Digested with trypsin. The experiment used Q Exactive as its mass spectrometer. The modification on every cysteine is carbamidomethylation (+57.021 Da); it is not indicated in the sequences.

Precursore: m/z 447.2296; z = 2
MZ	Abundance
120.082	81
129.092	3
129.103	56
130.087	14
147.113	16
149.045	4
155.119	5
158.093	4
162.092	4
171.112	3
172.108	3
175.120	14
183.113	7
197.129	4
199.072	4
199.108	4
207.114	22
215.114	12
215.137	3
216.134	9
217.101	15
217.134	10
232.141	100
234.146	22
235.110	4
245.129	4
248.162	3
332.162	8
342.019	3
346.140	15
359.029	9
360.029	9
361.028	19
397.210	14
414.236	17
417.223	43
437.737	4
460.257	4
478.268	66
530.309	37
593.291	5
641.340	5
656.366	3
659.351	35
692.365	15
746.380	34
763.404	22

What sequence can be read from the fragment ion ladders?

A precursor at m/z 447.2296 with charge 2+ means a neutral mass of 892.445 Da.

The y-ion series, read from the C-terminus, with a start of 19.018 (water plus a proton):
y1 175.120: +156.102 = R
y2 232.141: +57.021 = G
y4 417.223: +185.082 = a gap (could be A + N, or G + Q, in either order)
y5 530.309: +113.086 = L/I
y6 659.351: +129.042 = E
y7 746.380: +87.029 = S
Going from the last y ion to the whole peptide (MH+): 147.07 = F

Partial sequence: FSEL[185.082 Da]GR. Each L may be isoleucine.

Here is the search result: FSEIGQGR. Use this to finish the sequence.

185.082 = GQ (calculated 185.080)
The whole peptide comes to 892.440 Da, against 892.445 measured.

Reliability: very strong
Fragment assignments: 120.08: imm(F); 158.09: y(1)-NH3; 171.11: int IG; 175.12: y(1); 207.11: a(2); 215.11: y(2)-NH3; 217.10: b(2)-H2O; 232.14: y(2); 235.11: b(2); 346.14: b(3)-H2O; 417.22: y(4); 530.31: y(5); 641.34: y(6)-H2O; 659.35: y(6); 746.38: y(7)